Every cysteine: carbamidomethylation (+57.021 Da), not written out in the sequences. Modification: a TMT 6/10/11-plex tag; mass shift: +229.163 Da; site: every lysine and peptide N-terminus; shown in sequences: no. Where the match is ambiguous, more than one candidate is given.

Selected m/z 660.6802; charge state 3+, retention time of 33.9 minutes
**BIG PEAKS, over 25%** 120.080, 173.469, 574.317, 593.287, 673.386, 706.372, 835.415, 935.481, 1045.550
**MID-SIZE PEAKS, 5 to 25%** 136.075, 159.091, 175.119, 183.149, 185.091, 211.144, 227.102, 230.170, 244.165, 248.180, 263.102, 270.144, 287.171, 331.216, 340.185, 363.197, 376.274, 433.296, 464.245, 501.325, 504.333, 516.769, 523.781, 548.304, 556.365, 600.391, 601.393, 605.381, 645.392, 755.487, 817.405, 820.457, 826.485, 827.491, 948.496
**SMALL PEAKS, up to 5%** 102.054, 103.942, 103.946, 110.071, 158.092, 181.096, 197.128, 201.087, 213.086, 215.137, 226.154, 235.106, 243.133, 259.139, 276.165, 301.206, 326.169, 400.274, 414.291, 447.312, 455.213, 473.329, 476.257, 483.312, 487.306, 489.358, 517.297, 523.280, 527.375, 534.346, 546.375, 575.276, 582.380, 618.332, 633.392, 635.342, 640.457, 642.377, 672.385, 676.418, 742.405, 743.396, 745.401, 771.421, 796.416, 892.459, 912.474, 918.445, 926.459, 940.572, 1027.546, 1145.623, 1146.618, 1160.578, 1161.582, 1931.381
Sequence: TWGVFDPLELETSTR, 0.99
Mass error: -0.8 ppm; Intensity explained: 66%; Bond coverage: 14 of 14; Species: Chaetomium thermophilum; Precursor neutral mass: 1979.019 Da; Order not shown by the fragments: none
Assignments:
immonium E 102.05
immonium F 120.08
y1-NH3 158.09
immonium W 159.09
y1 175.12
internal PL-CO 183.15
internal DP-CO 185.09
internal PL 211.14
internal DP 213.09
internal LE-CO 215.14
intact tag 230.17
internal FD-CO 235.11
internal LE 243.13
y2-NH3 259.14
internal FD 263.10
y2 276.17
internal DPL 326.17
b1 331.22
internal PLE 340.19
y3 363.20
internal DPLE 455.21
y4 464.25
b2 517.30
y9^2 523.28
b3 574.32
y5-H2O 575.28
y5 593.29
a4 645.39
b4 673.39
y6 706.37
y7-H2O 817.41
b5 820.46
y7 835.42
b6 935.48
y8 948.50
y9-H2O 1027.55
y9 1045.55
b8 1145.62
b8 M+1 1146.62
y10 1160.58
y10 M+1 1161.58

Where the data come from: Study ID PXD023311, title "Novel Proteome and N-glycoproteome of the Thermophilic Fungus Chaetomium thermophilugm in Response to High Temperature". Sample origin: Thermochaetoides thermophila. Conditions of this sample: strain: CGMCC 3.17990; material: mycelium; medium: CCM medium; time: 3 days growth; temperature: 30, 50 and 55 °C mixed in one TMT set; fraction: 18. The enzyme used for digestion was trypsin. These are HCD spectra acquired on Q Exactive Plus.